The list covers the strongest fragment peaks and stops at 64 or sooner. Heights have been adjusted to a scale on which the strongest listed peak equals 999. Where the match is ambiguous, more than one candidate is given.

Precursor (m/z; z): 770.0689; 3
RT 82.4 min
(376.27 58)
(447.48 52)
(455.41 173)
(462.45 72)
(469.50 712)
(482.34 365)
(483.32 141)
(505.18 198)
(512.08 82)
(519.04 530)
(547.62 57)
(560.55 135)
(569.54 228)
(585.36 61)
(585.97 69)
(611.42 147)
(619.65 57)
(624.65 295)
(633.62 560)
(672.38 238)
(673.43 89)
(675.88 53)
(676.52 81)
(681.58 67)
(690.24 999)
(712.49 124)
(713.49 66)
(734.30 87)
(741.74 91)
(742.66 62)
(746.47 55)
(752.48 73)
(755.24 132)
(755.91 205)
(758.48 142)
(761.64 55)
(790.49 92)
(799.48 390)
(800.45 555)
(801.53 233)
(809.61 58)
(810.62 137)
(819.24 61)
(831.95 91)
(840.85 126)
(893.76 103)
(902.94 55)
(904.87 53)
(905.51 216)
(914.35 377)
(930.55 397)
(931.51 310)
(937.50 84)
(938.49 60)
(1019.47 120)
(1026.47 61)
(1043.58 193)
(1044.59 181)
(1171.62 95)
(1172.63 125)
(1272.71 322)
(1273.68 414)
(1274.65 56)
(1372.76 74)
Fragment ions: 482.34 [y4], 611.42 [y5 +E], 712.49 [y6 +T], 799.48 [y7 +S], 930.55 [y8 +M], 1043.58 [y9 +L], 1171.62 [y10 +Q], 1272.71 [y11 +T], 819.24 [y14 2+ +QHV], 672.38 [b4], 800.45 [b5 +Q], 937.50 [b6 +H], 469.50 [b6 2+], 519.04 [b7 2+ +V], 569.54 [b8 2+ +T], 633.62 [b9 2+ +Q], 690.24 [b10 2+ +L], 914.35 [b14 2+], 755.24 [y13 2+ or b11 2+], 1019.47 [b16 2+ or b7-NH3], 483.32 [y4 13C], 673.43 [b4 13C], 713.49 [y6 13C], 801.53 [b5 13C], 938.49 [b6 13C]
Top hit: [TMT6plex]-QNAEQHVTQLMSTEPLPR
Est. probability: 99%
Lower-ranked matches: none found
Monoisotopic mass: 2307.1844 Da | Share of listed intensity explained: 62% | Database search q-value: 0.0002 | Protein match: Inner centromere protein (INCENP, Q9NQS7) | Protein's organism: Homo sapiens | Measured neutral mass: 2307.185 Da

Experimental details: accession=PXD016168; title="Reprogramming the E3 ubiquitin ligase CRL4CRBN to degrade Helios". The sample material stems from Homo sapiens. Experimental condition: run type: fraction series; strain: Jurkat; material: cells; health: T-cell acute lymphoblastic leukemia cell line; time: 4 hours; tmt channels: vehicle (DMSO) x3, ALV1 1 µM, ALV2 1 µM; fraction: 9. The protease used was trypsin. Spectra from Orbitrap Fusion Lumos, fragmentation method CID. MS2 resolution: low (0.5 m/z tolerance).